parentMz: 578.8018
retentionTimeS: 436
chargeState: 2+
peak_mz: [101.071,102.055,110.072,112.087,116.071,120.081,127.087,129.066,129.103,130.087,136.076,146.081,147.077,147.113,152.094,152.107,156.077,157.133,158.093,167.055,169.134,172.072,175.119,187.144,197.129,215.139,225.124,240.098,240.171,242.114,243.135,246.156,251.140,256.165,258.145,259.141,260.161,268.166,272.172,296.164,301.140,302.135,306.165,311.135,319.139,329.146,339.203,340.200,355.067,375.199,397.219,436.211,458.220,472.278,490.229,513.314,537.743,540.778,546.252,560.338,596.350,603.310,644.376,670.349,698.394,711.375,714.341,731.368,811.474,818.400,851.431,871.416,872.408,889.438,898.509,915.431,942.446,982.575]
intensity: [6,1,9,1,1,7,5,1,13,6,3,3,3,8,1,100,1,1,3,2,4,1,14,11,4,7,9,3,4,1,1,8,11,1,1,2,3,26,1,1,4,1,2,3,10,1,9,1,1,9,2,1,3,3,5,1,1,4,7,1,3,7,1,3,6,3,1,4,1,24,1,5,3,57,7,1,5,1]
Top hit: AK(cr)ASQLDEAR
ID confidence: 0.99
Modified residues: crotonylation on K2
Molecular formula: C48H81N15O18
Theoretical neutral mass: 1155.5884 Da
Mass error: +0.6 ppm
Matched intensity: 39%
Backbone bonds with an ion: 8 of 9
From protein: 4-hydroxy-3-methylbut-2-en-1-yl diphosphate synthase (flavodoxin) (ispG, P62622)
Protein positions: 354-363
Protein's organism: Escherichia coli
Neutral mass: 1155.589 Da
Residues the ladder does not order: A1-K2
Assignments: imm(Q) 101.071, imm(E) 102.055, imm(R-NH3) 112.087, y1-NH3 158.093, y1 175.119, a2 240.171, y2 246.156, b2-NH3 251.140, b2 268.166, b3 339.203, y3 375.199, y4 490.229, y5 603.310, y6-NH3 714.341, y6 731.368, y7 818.400, y8-NH3 872.408, y8 889.438

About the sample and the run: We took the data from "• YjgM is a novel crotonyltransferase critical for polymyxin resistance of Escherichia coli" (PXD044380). Sample organism: Escherichia coli. Recorded for this sample: material: whole-cell protein; genotype: wild type; extract: crotonyl-lysine peptide enrichment. Digest: trypsin. Setup: Q Exactive, HCD.